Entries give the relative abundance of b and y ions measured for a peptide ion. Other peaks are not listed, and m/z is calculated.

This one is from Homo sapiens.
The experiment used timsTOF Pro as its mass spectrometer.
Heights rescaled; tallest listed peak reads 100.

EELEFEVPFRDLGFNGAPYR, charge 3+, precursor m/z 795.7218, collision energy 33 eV
372.177 71 b3+
435.235 44 y3+
563.294 50 y5+
648.288 57 b5+
755.383 75 y13++
777.330 41 b6+
804.918 100 y14++
824.405 53 y7+
854.914 85 b14++
869.439 83 y15++
876.399 33 b7+
881.426 58 y8+
942.973 63 y16++
994.510 40 y9+
1007.495 59 y17++
1064.036 85 y18++

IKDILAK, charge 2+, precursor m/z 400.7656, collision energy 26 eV
331.234 45 y3+
357.213 44 b3+
444.318 24 y4+
470.297 71 b4+
559.345 100 y5+
583.381 37 b5+
654.419 59 b6+
687.440 51 y6+

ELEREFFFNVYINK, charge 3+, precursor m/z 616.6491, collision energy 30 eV
261.156 100 y2+
537.303 62 y4+
636.372 77 y5+
657.320 21 b5+
750.414 40 y6+
804.389 36 b6+
897.483 7 y7+
951.457 37 b7+

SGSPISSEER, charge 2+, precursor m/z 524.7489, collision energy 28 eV
304.162 18 y2+
433.204 60 y3+
520.236 37 y4+
607.268 100 y5+
616.294 30 b7+
720.352 58 y6+
817.405 38 y7+

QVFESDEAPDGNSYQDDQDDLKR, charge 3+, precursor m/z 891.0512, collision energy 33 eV
375.203 62 b3+
387.709 69 y6++
502.736 100 y8++
504.245 53 b4+
591.277 54 b5+
691.813 37 y11++
774.410 36 y6+
777.345 47 y13++
883.385 24 y15++
906.384 50 b8+
918.903 37 y16++
983.425 24 y17++
1004.464 33 y8+
1084.454 42 y19++
1222.510 22 y21++
1272.044 46 y22++

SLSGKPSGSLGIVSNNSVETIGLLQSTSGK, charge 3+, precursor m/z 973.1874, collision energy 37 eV
288.155 36 b3+
291.166 17 y3+
329.182 18 b7++
392.214 28 y4+
473.272 35 b5+
479.246 48 y5+
486.261 36 b11++
542.803 49 b12++
592.338 74 b13++
607.305 27 y6+
617.338 35 y12++
635.854 38 b14++
666.872 8 y13++
710.388 12 y14++
714.378 27 b8+
720.389 61 y7+
749.897 42 b16++
793.413 44 b17++
801.410 29 b9+
833.473 45 y8+
842.947 45 b18++
867.947 41 y17++
890.494 100 y9+
907.468 30 b19++
914.494 27 b10+
917.481 22 y18++
957.992 44 b20++
971.516 19 b11+
1002.534 23 y20++
1003.578 28 y10+
1014.534 78 b21++
1043.045 31 b22++
1084.600 44 b12+
1099.587 24 b23++
1104.626 29 y11+
1156.129 30 b24++
1183.668 9 b13+
1220.158 27 b25++
1233.668 24 y12+

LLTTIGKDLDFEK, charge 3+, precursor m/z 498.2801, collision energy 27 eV
227.175 82 b2+
276.155 59 y2+
423.224 44 y3+
429.271 48 b4+
447.732 58 y7++
476.243 52 y8++
532.785 100 y9++
538.251 48 y4+
583.309 53 y10++
609.342 40 b11++
633.832 52 y11++
651.335 55 y5+
690.374 30 y12++
766.362 45 y6+
894.457 25 y7+
951.478 38 y8+
1064.562 36 y9+

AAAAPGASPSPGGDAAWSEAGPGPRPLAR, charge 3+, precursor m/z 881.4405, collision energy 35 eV
285.156 48 b4+
382.208 41 b5+
439.230 13 b6+
510.267 52 b7+
597.299 35 b8+
768.408 44 y15++
781.384 22 b10+
931.469 72 y19++
1023.511 69 y21++
1067.027 74 y22++
1179.583 100 y25++
1393.734 13 y13+

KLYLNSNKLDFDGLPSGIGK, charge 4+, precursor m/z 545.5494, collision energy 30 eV
279.666 54 y6++
317.218 31 y3+
461.272 23 y5+
518.334 32 b4+
558.325 100 y6+
728.430 6 y8+
1074.631 5 b9+

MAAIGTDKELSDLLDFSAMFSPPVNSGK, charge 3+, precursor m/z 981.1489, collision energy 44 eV
274.122 38 b3+
387.206 32 b4+
405.209 24 y4+
459.223 29 b9++
504.278 24 y5+
601.330 31 y6+
616.795 23 b12++
673.337 38 b13++
698.383 100 y7+
785.415 47 y8+
787.393 33 b15++
788.397 9 b8+
904.443 31 b17++
932.484 25 y9+
939.961 23 b18++
1030.524 3 b10+
1063.524 21 y10+
1134.561 11 y11+
1326.140 25 b25++
1345.667 18 b13+
1458.751 12 b14+

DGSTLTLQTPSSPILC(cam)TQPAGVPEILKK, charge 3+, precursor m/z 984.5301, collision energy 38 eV
474.219 68 b5+
526.329 100 y10++
575.267 66 b6+
688.351 50 b7+
727.471 50 y6+
882.508 36 y16++
917.457 58 b9+
1018.066 52 y19++
1051.651 44 y10+
1068.590 60 y20++
1132.620 30 y21++
1189.162 86 y22++
1296.228 72 y24++

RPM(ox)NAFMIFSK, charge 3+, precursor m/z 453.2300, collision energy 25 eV
234.145 36 y2+
254.161 40 b2+
293.642 100 b5++
381.213 53 y3+
401.197 46 b3+
494.297 33 y4+
515.240 77 b4+
586.277 29 b5+
625.338 40 y5+
733.345 66 b6+
772.406 58 y6+
843.443 54 y7+
864.385 46 b7+

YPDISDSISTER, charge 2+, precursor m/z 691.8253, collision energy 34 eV
261.123 17 b2+
304.162 28 y2+
376.150 27 b3+
405.209 7 y3+
489.234 15 b4+
492.241 8 y4+
691.293 9 b6+
692.357 8 y6+
807.384 20 y7+
894.416 100 y8+
1007.500 23 y9+
1122.527 20 y10+
1219.580 20 y11+

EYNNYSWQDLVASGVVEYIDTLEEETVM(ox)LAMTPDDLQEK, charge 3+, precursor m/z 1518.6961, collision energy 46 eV
404.214 8 y3+
407.156 61 b3+
517.298 57 y4+
684.262 96 b5+
771.294 70 b6+
804.386 74 y14++
844.405 48 y7+
945.452 100 y8+
1054.492 52 y18++
1076.493 28 y9+
1147.530 7 y10+
1162.530 56 y20++
1260.614 33 y11+
1412.612 42 b11+
1571.738 42 y28++